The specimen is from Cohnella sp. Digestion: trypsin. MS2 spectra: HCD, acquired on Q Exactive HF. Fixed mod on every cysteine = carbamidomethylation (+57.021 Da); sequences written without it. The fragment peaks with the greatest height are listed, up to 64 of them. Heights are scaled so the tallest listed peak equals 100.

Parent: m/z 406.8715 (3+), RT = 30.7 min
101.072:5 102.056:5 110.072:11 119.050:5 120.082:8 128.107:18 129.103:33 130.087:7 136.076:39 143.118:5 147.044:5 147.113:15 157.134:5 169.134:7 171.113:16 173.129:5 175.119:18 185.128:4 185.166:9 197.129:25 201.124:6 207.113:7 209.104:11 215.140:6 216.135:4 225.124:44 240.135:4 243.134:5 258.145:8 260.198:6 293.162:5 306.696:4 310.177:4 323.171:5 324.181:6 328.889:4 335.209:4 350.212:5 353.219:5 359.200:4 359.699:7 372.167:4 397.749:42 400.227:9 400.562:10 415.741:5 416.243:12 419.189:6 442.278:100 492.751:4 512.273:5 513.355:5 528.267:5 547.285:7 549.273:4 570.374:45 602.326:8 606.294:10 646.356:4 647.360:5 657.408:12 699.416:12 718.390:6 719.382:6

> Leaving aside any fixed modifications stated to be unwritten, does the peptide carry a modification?
No, there is none to report.

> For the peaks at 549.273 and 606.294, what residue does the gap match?
The gap amounts to 57.021; the matching residue is glycine (G) at residue mass 57.021.

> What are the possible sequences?
YAHQLGCEIK
Conf.: 0.99
Alternative assignments: -

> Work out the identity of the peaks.
101.072	immonium Q
102.056	immonium E
110.072	immonium H
129.103	y1-18
130.087	y1-17
136.076	immonium Y
147.113	y1
207.113	a2
260.198	y2
372.167	b3
492.751	y8(2+)
528.267	y9(2+)
549.273	y4
606.294	y5
719.382	y6

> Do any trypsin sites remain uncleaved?
The peptide contains none.

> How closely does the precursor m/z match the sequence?
Against the calculated m/z of 406.8694, the error is +5.2 ppm.

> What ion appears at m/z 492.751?
m/z 492.751 is identified as y8(2+), representing the last 8 residues (HQLGCEIK), charge 2+.